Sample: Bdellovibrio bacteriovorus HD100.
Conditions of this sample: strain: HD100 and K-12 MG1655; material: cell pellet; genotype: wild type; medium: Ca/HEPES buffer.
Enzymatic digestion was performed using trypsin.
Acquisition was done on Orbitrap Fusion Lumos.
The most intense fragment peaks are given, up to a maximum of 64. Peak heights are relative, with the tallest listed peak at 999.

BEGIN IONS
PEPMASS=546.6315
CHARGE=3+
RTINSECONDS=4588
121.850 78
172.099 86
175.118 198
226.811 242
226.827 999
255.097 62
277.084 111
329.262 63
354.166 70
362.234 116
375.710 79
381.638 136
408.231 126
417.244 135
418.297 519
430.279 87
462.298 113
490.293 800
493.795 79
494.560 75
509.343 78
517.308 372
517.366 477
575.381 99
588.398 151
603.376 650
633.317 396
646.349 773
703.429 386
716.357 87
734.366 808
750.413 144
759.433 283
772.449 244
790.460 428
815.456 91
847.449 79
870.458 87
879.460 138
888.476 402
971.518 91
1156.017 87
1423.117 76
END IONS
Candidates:
- (+304.21)-GQLM(+15.99)EIESALAR (99%)
Chemical formula: C63[13C]7H121N17[15N]2O23S | Theoretical neutral mass: 1636.8779 Da | Precursor error: -3.2 ppm | Backbone bonds with an ion: 9 of 11 | Taxon: Bdellovibrio bacteriovorus | Residues the ladder does not order: A9-A11
Peak assignments: y1 = 175.118; int M(+15.99)E = 277.084; b1 = 362.234; y4 = 430.279; a2 = 462.298; b2 = 490.293; y5 = 517.308; a3 = 575.381; b3 = 603.376; y6 = 646.349; b4 = 750.413; y7 = 759.433; b5-CH4SO = 815.456; y8-H2O = 870.458; b5 = 879.460; y8 = 888.476; y9-CH4SO = 971.518